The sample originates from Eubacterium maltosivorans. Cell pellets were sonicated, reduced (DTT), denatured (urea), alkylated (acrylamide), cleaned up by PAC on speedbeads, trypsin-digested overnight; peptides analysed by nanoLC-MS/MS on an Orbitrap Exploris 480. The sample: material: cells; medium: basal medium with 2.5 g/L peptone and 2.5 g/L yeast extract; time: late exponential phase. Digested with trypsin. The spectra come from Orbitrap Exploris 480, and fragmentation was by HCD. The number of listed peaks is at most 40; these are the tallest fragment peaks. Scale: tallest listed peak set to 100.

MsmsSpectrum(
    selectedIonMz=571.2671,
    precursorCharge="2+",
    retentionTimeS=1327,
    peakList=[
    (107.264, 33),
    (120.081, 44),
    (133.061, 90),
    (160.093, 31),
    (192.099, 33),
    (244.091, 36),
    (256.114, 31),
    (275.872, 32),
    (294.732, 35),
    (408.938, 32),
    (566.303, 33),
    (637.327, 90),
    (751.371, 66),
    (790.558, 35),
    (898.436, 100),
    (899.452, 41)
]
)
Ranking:
#1 DQFNAYLDR | 99%
Chemical formula: C50H72N14O17 | Theoretical neutral mass: 1140.5200 Da | Precursor mass error: -0.3 ppm | Cleavages seen: 3 of 8 | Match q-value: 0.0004 | From protein: MarR family transcriptional regulator (CPZ25_000930, A0A4P9C3K2) | Species: Eubacterium maltosivorans | Order not fixed by the main ion series: D1-Q2, A5-R9
Peak identities: {"y7": 898.436, "y5": 637.327, "y6": 751.371, "imm F": 120.081, "b2": 244.091}